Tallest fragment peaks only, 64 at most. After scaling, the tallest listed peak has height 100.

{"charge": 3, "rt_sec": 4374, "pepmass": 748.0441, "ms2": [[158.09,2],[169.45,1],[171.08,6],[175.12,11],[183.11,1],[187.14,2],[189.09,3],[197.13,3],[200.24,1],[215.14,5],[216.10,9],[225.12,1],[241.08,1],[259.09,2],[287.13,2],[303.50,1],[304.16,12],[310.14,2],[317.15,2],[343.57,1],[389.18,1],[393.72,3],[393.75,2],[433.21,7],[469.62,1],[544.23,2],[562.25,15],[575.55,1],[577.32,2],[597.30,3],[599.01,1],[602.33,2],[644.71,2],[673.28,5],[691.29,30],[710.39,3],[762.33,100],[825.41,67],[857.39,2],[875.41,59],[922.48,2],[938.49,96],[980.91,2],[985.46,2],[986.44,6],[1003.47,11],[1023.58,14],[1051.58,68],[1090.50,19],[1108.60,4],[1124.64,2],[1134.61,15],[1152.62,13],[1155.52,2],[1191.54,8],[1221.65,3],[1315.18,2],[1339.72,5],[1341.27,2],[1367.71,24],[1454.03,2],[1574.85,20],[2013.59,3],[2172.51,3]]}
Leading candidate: (-17.03)-QLTDRIDLLTSQLAEEEER, 99%
Calculated monoisotopic mass: 2241.1125 Da
Intensity explained: 91%
Bonds covered: 15 of 18
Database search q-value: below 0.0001
Precursor neutral mass: 2241.110 Da
Residues whose order the peaks leave open: Q1-L2, T3-R5
Ion assignments: 158.09 is y1-NH3, 171.08 is internal TS-H2O, 175.12 is y1, 187.14 is internal LT-CO, 189.09 is internal TS, 197.13 is a2, 215.14 is internal LT, 216.10 is internal SQ, 225.12 is b2, 241.08 is internal EE-H2O, 259.09 is internal EE, 287.13 is y2-NH3, 304.16 is y2, 317.15 is internal TSQ, 433.21 is y3, 544.23 is y4-H2O, 562.25 is y4, 597.30 is b5, 673.28 is y5-H2O, 691.29 is y5, 710.39 is b6, 762.33 is y6, 825.41 is b7, 857.39 is y7-H2O, 875.41 is y7, 938.49 is b8, 985.46 is y8-H2O, 986.44 is y8-NH3, 1003.47 is y8, 1023.58 is a9, 1051.58 is b9, 1090.50 is y9, 1124.64 is a10, 1134.61 is b10-H2O, 1152.62 is b10, 1191.54 is y10, 1221.65 is b11-H2O, 1339.72 is a12, 1367.71 is b12

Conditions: Sample origin: Schistosoma mansoni. Experimental condition: material: esophageal fragment; time: adult, 45 days after mouse infection. Digestion of the proteins employed trypsin.